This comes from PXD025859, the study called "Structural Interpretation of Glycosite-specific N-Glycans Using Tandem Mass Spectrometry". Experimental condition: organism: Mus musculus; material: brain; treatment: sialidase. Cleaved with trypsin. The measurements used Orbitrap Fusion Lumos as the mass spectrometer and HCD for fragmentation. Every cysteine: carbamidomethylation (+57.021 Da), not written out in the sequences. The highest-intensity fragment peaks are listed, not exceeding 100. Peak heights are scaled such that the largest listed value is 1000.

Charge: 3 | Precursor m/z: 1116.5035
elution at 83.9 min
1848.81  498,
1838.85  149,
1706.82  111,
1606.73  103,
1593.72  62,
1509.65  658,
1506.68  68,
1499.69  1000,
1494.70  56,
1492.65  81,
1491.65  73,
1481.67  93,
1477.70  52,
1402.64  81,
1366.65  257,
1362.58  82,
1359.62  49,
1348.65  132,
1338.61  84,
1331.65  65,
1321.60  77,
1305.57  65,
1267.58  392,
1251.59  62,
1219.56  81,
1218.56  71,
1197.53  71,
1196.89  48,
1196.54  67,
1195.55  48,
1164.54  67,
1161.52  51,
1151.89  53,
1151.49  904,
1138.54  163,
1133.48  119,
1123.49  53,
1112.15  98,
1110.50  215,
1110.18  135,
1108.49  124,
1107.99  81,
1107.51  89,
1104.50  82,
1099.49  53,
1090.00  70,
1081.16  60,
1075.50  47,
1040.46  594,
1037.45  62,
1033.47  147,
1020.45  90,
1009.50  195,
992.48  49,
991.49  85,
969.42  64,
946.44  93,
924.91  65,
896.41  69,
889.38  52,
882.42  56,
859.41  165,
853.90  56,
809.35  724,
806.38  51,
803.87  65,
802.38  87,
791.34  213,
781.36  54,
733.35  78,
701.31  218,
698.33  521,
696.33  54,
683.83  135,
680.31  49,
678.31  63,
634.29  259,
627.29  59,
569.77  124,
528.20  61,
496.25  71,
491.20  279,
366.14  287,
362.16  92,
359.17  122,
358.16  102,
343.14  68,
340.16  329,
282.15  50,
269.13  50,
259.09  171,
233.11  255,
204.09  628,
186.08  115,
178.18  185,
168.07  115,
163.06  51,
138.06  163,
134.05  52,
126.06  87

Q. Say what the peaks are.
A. 1499.69 is y16; 1151.49 is b12; 809.35 is b8; 1509.65 is b16; 1848.81 is b21; 340.16 is internal-PGGGA; 491.20 is y4; 233.11 is y2; 1110.50 is parent-H2O+++; 791.34 is b8-H2O; 259.09 is internal-EE; 859.41 is y8; 1838.85 is y21; 1033.47 is y10; 359.17 is internal-PGGF; 1133.48 is b12-H2O; 358.16 is internal-EEV; 946.44 is y9; 1481.67 is y16-H2O; 362.16 is y3; 1020.45 is b11; 802.38 is y7; 1362.58 is b15; 1402.64 is y15; 1492.65 is b16-H2O isotope; 1219.56 is y13 isotope; 1491.65 is b16-H2O; 1218.56 is y13; 343.14 is internal-GGMP; 1305.57 is b14; 678.31 is b7; 781.36 is a8; 1123.49 is a12; 889.38 is b9-NH3; 134.05 is y1; 1161.52 is y12; 269.13 is internal-PGGG; 282.15 is internal-PPS

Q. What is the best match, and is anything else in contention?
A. LYQ(+0.98)SAGGMPGGMPGGFPGGGAPPSGGASSGPTIEEVD
Probability correct: 90%

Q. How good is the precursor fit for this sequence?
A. Theoretical m/z 1116.4992; mass error +3.8 ppm.

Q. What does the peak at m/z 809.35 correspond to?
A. At m/z 809.35 the ion is b8, which denotes the first 8 residues (LYQSAGGM), charge 1+.